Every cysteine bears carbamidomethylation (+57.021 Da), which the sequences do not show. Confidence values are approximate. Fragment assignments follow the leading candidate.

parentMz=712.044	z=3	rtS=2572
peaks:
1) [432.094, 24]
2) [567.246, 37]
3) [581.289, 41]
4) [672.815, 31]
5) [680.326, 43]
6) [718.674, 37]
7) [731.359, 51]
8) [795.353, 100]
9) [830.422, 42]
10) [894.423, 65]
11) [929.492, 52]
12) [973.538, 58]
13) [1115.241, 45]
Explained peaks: 567.246 y4; 680.326 y5 +L; 795.353 y6 +D; 894.423 y7 +V; 581.289 y10++ +PAV; 973.538 b9; 731.359 y6-CH4SO; 830.422 y7-CH4SO; 929.492 y8-CH4SO
Candidate: VLLQDFTGVPAVVDLACM[Oxidation]R[Methyl] (40%)
Neutral mass: 2133.110 Da

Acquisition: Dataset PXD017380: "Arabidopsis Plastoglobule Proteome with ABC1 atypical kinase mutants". The analysed material came from Arabidopsis thaliana. Experimental condition: strain: Col-0; time: 2.5 weeks growth; medium: soil, 16 hour photoperiod. Proteins were proteolysed with trypsin. Spectra from Q Exactive.